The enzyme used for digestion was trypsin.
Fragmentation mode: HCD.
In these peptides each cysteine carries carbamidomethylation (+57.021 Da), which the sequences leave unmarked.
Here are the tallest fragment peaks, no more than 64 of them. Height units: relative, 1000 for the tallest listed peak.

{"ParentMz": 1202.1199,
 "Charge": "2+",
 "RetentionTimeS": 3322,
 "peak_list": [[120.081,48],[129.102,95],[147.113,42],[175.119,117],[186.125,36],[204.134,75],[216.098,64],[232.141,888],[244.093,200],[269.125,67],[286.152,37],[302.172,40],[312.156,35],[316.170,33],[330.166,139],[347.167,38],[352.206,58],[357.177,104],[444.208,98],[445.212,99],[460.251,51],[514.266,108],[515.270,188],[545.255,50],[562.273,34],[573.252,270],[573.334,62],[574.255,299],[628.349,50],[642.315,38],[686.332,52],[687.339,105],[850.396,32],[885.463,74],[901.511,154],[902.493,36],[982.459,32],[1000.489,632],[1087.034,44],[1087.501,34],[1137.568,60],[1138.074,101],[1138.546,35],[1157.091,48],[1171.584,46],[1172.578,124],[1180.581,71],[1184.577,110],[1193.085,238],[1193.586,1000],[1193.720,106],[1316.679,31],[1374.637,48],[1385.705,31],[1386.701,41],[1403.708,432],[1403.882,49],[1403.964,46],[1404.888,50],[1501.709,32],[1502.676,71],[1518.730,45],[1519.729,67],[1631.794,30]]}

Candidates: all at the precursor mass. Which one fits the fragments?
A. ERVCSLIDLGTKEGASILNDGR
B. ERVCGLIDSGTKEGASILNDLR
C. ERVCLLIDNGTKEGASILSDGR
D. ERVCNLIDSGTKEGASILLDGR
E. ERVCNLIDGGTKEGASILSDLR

D. How many b and y ions match? 5 for A, 6 for B, 6 for C, 11 for D and 5 for E.

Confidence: confident
Fragment ions:
175.119	y1
232.141	y2
347.167	y3
460.251	y4
573.334	y5
901.511	y9
286.152	b2
545.255	b4
885.463	b7
1000.489	b8
687.339	b12++
269.125	b2-NH3
216.098	int GAS